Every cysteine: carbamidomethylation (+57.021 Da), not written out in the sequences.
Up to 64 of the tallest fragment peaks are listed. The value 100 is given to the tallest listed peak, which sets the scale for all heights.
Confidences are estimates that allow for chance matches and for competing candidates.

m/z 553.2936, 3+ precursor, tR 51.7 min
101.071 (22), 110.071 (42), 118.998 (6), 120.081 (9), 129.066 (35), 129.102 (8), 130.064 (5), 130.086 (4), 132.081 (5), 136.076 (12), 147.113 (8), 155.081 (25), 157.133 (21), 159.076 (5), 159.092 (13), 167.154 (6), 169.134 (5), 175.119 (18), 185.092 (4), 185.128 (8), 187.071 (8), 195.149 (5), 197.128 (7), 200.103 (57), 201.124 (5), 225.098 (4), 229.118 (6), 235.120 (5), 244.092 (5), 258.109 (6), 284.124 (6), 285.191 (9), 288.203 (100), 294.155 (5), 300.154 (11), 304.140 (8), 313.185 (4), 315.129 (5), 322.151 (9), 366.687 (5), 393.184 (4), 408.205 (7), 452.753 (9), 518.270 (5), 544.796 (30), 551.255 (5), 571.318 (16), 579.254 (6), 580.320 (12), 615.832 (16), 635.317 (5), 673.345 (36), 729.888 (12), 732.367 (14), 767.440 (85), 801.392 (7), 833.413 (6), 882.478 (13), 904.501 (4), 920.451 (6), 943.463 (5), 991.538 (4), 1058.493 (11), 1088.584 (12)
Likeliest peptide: GAALDAAPSHPVPADLR
Confidence: 99%
Formula: C72H116N22O23 | Theoretical neutral mass: 1656.8584 Da | Error: +0.4 ppm | Backbone bonds with an ion: 11 of 16 | Residues the ladder does not order: G1-A2, P11-V12, P13-D15
Assigned peaks:
101.071 22 a2
110.071 42 immonium H
118.998 6 none
120.081 9 none
129.066 35 b2
129.102 8 none
130.064 5 none
130.086 4 none
132.081 5 none
136.076 12 none
147.113 8 none
155.081 25 none
157.133 21 int. AL-CO
159.076 5 int. DA-CO
159.092 13 none
167.154 6 none
169.134 5 int. PV-CO
175.119 18 y1
185.092 4 int. PS
185.128 8 int. AL
187.071 8 int. DA
195.149 5 none
197.128 7 int. PV
200.103 57 b3
201.124 5 int. LD-CO
225.098 4 int. SH
229.118 6 int. LD
235.120 5 int. HP
244.092 5 none
258.109 6 int. DAA
284.124 6 int. PAD
285.191 9 a4
288.203 100 y2
294.155 5 none
300.154 11 int. ALD
304.140 8 int. PSH-H2O
313.185 4 b4
315.129 5 none
322.151 9 int. PSH
366.687 5 none
393.184 4 int. APSH
408.205 7 none
452.753 9 y8 2+
518.270 5 int. PSHPV
544.796 30 y10 2+
551.255 5 none
571.318 16 y5
579.254 6 none
580.320 12 none
615.832 16 y12 2+
635.317 5 none
673.345 36 y13 2+
729.888 12 y14 2+
732.367 14 none
767.440 85 y7
801.392 7 none
833.413 6 none
882.478 13 none
904.501 4 y8
920.451 6 none
943.463 5 none
991.538 4 y9
1058.493 11 none
1088.584 12 y10

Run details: organism=Homo sapiens. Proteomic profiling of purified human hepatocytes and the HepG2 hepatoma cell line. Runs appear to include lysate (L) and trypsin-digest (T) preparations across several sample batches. The fragmentation method was HCD.